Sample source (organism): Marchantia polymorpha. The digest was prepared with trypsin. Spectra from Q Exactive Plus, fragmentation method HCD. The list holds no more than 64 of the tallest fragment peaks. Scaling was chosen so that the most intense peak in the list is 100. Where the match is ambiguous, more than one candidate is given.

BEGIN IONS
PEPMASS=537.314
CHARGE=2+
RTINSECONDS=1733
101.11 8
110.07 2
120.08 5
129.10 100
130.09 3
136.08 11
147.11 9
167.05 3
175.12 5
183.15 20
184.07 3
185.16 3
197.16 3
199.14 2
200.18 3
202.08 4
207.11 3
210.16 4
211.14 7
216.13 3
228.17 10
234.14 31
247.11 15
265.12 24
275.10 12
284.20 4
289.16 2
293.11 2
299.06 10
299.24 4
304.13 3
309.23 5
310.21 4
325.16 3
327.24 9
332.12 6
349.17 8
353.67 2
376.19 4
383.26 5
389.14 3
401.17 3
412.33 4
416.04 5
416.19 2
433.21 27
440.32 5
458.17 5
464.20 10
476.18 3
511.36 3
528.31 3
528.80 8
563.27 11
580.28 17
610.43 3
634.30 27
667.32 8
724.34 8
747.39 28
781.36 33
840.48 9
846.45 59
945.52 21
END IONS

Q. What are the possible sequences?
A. KVVIAVDDSK
Assignment confidence: very high
Runners-up: none close

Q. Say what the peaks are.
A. {"147.11": "y1", "234.14": "y2", "349.17": "y3", "464.20": "y4", "563.27": "y5", "634.30": "y6", "747.39": "y7", "846.45": "y8", "945.52": "y9", "228.17": "b2", "327.24": "b3", "440.32": "b4", "511.36": "b5", "610.43": "b6", "840.48": "b8", "129.10": "y1-H2O", "130.09": "y1-NH3", "216.13": "y2-H2O", "210.16": "b2-H2O", "211.14": "b2-NH3", "309.23": "b3-H2O", "310.21": "b3-NH3", "101.11": "a1", "200.18": "a2", "299.24": "a3", "412.33": "a4", "528.31": "precursor-H2O 2+", "528.80": "precursor-NH3 2+", "199.14": "VV internal", "284.20": "VIA internal", "383.26": "VVIA internal", "401.17": "AVDD internal"}
Probable co-eluting peptide: EYGGSFGSNR [z=2] - y1 175.12, y2 289.16, b2 293.11, y3 376.19, y4 433.21, y5 580.28, y6 667.32, y7 724.34, y8 781.36